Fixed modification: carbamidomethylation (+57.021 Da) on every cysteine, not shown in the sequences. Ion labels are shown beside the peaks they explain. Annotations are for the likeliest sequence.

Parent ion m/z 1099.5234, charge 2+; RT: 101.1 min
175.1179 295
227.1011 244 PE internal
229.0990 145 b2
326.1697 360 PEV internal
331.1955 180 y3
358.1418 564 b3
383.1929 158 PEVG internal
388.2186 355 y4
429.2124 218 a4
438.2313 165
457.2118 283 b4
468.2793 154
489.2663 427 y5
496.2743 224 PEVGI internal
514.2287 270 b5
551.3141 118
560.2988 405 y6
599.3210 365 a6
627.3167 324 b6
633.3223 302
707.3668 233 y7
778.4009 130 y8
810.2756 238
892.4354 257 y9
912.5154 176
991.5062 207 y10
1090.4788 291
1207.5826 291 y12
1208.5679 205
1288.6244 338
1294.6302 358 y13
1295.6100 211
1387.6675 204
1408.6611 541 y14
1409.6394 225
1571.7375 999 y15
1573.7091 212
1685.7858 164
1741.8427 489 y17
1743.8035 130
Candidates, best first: {"MPEVGIYNSSEVNAFATGPSK": "confident"}
Modified residues: none
Chemical formula: C96H148N24O33S
Calculated mass: 2197.0361 Da
Mass error: -1.8 ppm
Share of listed intensity explained: 70%
Neutral mass: 2197.032 Da
Order not shown by the fragments: M1-P2, S10-E11, P19-K21

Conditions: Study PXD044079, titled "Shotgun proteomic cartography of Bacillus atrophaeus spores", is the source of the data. Species of origin: Bacillus atrophaeus ATCC 9372. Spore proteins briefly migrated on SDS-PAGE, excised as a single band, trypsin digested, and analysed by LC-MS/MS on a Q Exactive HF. Experimental condition: strain: ATCC 9372; material: spores; extract: SDS-PAGE single band, trypsin digest. Enzyme used for proteolysis: trypsin. The instrument used was Q Exactive HF.